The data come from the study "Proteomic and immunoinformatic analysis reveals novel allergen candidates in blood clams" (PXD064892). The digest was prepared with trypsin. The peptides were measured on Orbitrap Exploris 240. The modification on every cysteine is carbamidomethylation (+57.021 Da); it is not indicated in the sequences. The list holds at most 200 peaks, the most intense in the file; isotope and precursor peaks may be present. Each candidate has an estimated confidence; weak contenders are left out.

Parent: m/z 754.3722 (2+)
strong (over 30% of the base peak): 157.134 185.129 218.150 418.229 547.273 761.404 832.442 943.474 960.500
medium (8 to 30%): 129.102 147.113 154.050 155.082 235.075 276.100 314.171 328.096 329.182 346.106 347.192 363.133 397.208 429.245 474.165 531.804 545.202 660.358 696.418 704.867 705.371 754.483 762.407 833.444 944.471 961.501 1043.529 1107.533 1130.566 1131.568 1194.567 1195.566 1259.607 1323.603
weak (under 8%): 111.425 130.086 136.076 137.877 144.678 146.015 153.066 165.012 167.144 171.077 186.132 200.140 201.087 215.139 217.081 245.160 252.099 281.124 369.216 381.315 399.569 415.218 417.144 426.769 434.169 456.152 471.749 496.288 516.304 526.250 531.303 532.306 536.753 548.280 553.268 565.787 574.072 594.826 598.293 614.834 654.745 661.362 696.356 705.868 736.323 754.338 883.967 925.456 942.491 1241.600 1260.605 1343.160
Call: unassigned
Observed mass: 1506.730 Da